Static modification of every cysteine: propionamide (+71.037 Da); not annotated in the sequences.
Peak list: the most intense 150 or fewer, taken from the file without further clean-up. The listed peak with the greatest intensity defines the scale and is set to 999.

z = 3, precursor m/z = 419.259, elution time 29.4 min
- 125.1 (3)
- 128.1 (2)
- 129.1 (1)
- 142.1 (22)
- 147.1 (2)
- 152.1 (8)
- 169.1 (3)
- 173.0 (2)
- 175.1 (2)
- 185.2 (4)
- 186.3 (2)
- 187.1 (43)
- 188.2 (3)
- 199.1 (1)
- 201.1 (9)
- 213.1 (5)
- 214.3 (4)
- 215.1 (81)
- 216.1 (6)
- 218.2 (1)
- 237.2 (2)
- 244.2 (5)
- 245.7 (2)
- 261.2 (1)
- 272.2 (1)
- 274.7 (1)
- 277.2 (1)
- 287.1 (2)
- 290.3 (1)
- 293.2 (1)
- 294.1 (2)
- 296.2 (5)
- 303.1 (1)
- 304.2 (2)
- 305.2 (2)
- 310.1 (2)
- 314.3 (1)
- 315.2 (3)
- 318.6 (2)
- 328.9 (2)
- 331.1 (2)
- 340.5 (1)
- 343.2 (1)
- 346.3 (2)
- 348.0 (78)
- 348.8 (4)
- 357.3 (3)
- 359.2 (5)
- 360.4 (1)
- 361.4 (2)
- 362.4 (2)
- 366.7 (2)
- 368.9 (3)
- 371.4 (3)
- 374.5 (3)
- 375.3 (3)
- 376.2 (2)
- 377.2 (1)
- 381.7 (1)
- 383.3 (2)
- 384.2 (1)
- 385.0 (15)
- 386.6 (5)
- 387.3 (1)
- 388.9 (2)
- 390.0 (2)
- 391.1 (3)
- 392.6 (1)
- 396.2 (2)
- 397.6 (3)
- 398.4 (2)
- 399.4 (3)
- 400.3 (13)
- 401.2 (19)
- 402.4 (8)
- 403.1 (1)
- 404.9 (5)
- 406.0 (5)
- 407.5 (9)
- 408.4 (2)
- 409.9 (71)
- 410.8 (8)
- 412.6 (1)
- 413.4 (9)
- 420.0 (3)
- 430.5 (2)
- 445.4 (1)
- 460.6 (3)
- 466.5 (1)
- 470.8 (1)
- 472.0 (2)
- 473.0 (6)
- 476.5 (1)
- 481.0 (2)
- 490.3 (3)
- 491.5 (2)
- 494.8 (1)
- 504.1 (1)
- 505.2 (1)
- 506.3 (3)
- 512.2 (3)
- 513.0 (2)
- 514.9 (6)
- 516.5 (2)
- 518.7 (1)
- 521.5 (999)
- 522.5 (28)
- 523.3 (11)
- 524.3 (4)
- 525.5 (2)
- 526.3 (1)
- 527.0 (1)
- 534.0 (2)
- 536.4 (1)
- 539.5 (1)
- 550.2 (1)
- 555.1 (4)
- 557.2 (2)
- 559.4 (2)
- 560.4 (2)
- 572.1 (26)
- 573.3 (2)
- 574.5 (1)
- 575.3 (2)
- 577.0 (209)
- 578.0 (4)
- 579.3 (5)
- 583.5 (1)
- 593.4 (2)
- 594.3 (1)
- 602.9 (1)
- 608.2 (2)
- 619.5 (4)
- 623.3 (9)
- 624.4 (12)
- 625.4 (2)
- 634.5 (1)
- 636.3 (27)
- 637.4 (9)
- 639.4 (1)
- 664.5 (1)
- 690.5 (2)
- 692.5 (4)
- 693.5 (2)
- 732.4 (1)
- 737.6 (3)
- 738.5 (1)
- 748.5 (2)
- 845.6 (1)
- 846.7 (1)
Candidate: LTPVLLEQSKK, 0.60
Assigned peaks: 521.5 y9(2+); 215.1 b2; 348.0 y9(3+); 187.1 a2; 572.1 y10(2+)

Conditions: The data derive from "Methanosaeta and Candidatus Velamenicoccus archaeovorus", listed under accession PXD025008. Experimental condition: run type: fraction series; organism: Methanosaeta and Candidatus Velamenicoccus archaeovorus (enrichment culture); material: cells; medium: methanogenic medium with limonene as carbon source; extract: 10 000 S pellet (10kS cells); fraction: gel slice 02. Digestion was done with trypsin. Spectra were acquired by CID fragmentation; the instrument was LTQ Orbitrap Velos. Fragment m/z values are accurate only to about 0.5.